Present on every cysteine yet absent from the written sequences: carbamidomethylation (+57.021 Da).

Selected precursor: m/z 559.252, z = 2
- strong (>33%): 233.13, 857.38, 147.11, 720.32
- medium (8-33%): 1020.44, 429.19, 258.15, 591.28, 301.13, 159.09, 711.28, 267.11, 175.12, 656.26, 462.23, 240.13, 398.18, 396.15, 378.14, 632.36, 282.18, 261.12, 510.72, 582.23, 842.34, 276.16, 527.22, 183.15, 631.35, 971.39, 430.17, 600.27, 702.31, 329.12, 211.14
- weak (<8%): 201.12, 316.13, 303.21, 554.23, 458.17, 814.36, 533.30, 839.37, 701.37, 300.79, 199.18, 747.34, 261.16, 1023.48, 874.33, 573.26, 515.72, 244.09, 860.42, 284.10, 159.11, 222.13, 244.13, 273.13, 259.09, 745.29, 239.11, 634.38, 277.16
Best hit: PYHEEWEK
Conf.: 0.99
Modifications: none | Monoisotopic mass: 1116.4876 Da | Share of listed intensity explained: 72% | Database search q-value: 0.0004 | Taxon: Rattus norvegicus
Assignments:
y_1: 147.11
y_2: 276.16
y_3: 462.23
y_4: 591.28
y_5: 720.32
y_6: 857.38
y_6 2+: 429.19
y_7: 1020.44
y_7 2+: 510.72
b_2: 261.12
b_3: 398.18
b_4: 527.22
b_5: 656.26
b_6: 842.34
b_7: 971.39
y_2-H2O: 258.15
y_4-H2O: 573.26
y_5-H2O: 702.31
y_6-H2O: 839.37
a_2: 233.13
a_6: 814.36
int(HE-CO): 239.11
int(EE): 259.09
int(HE): 267.11
int(YH-CO): 273.13
int(YH): 301.13
int(EW): 316.13
int(HEE-H2O): 378.14
int(HEE): 396.15
int(YHE): 430.17
int(HEEW): 582.23
immonium W: 159.09

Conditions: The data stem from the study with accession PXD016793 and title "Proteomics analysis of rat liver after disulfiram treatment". Organism of origin: Rattus norvegicus. Digestion: trypsin. Spectra were acquired by HCD fragmentation; the instrument was Q Exactive.